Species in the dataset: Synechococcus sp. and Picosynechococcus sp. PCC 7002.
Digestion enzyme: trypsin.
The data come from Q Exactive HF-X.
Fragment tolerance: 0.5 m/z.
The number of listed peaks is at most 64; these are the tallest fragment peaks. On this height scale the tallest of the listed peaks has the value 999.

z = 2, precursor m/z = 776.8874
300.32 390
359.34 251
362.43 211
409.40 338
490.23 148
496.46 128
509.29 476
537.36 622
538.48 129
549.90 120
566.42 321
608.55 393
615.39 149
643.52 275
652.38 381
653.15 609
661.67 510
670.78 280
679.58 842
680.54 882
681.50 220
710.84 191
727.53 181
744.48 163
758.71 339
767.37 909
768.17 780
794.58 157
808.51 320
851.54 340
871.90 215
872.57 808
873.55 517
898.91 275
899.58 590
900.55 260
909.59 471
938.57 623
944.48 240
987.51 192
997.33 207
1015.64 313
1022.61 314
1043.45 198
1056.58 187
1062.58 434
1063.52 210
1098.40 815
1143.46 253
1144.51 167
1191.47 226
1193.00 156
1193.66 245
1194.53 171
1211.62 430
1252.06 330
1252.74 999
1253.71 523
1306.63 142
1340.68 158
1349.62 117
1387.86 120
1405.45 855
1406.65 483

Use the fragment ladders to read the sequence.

For precursor m/z 776.8874 and charge 2+: neutral mass 1551.760 Da.

For the y series, read from the C-terminus and start from water plus a proton (19.018):
y(n) 362.43: +343.41 = residues not identified by this step
y(n) 509.29: +146.86 = F
y(n) 566.42: +57.13 = G
y(n) 679.58: +113.16 = L/I
y(n) 794.58: +115.00 = D
y(n) 851.54: +56.96 = G
y(n) 938.57: +87.03 = S
y(n) 1098.40: +159.83 = C(+57.02)
y(n) 1211.62: +113.22 = L/I
y(n) 1340.68: +129.06 = E
From the last y ion up to MH+: 212.09 = a gap, perhaps D + P, or L/I + V

b series, reading in from the N-terminus, initial value a proton (1.007):
b(n) 615.39: +614.38 = residues not identified by this step
b(n) 987.51: +372.12 = perhaps W + W
b(n) 1191.47: +203.96 = a gap, perhaps F + G, or G + M(+15.99)
b(n) 1349.62: +158.15 = a gap, perhaps A + S, or G + T
Delta (MH+ - H2O - last b): 185.14 = a gap, perhaps A + N, or G + K/Q

Partial sequence: [212.09 Da]ELC(+57.02)SGDLGF[158.15 Da][185.14 Da]. Mass does not tell L from I, so L stands for either.

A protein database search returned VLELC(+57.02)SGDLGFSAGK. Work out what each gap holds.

The gap of 212.09 is VL, calculated 212.152.
The gap of 158.15 is SA, calculated 158.069.
The gap of 185.14 is GK, calculated 185.116.
Peptide mass: 1551.760 Da (calculated).

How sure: very high, 99%
Peak assignments: y4+ (362.43) | y5+ (509.29) | y11++ (549.90) | y6+ (566.42) | b5+ (615.39) | y13++ (670.78) | y7+ (679.58) | y14++ (727.53) | y8+ (794.58) | y9+ (851.54) | y10+ (938.57) | b9+ (987.51) | y11+ (1098.40) | b11+ (1191.47) | y12-H2O+ (1193.66) | y12-H2O+ iso1 (1194.53) | y12+ (1211.62) | y13+ (1340.68) | b13+ (1349.62)